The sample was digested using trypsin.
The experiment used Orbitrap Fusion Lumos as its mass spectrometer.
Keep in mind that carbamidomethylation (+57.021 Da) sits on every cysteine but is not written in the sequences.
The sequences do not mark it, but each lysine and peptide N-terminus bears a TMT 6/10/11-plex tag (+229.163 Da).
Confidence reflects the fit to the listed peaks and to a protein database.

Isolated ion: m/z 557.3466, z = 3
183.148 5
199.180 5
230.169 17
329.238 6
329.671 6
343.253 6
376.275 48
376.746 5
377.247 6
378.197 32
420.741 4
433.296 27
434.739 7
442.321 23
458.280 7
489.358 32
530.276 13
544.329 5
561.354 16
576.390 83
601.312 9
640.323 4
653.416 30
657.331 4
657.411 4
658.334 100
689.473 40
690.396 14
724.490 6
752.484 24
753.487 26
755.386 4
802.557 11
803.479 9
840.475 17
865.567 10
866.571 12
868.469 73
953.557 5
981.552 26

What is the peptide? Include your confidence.
1. GQDAGPLLISLK, high

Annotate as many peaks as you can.
tag ion 230.169, y1 376.275, y2 489.358, b3 530.276, y3 576.390, b4 601.312, b5-H2O 640.323, b5 658.334, y4 689.473, b6 755.386, y5 802.557, a7 840.475, b7 868.469, a8 953.557, b8 981.552
Probable co-eluting peptide: IVPNVLLEQGK, 3+, precursor 556.69. Ions: y2 433.296, b2 442.321, y3 561.354, b4 653.416, y4 690.396, b5 752.484, y5 803.479, b6 865.567